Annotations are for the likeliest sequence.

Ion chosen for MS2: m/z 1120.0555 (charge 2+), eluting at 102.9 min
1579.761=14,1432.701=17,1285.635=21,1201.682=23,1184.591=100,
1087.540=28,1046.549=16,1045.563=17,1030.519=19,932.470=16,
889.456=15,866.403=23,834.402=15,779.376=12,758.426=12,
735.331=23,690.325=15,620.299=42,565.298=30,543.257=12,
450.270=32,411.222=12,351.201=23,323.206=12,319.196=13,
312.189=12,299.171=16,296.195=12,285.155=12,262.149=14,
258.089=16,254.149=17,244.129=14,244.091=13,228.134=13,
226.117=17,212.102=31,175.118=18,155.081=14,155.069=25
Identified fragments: y3 +TAK 319.20, y5 +WD 620.30, y6 +D 735.33, y7 +V 834.40, y9 +PV 1030.52, y10 +G 1087.54, y11 +P 1184.59, y12 +T 1285.64, y13 +F 1432.70, y14 +F 1579.76, b3 +VGS 244.13, b3-H2O 226.12, PG internal 155.08, GPV internal 254.15, PVV internal 296.20, PGPV internal 351.20, PVVD internal 411.22, PGPVV internal 450.27, PGPVVD internal 565.30
Peptide call: VGSMLTAFFTPGPVVDWDTAK
Estimated confidence: firm
PTMs: none | Monoisotopic mass: 2238.1031 Da | Precursor error: -3.0 ppm | Explained intensity: 57% | Bonds covered: 11 of 20 | Organism: Nitrospira moscoviensis | Observed mass: 2238.096 Da

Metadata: The sample was prepared from Nitrospira moscoviensis. Sample conditions: run type: fraction series; strain: M-1; genome: NZ_CP011801.1; material: cells; medium: NOB mineral salts medium with nitrite; setting: membrane bioreactor, steady state; extract: soluble protein fraction, high pH reversed-phase fractionated; fraction: high pH fraction 8. Proteins were cut into peptides with trypsin. The spectra were recorded on Q Exactive.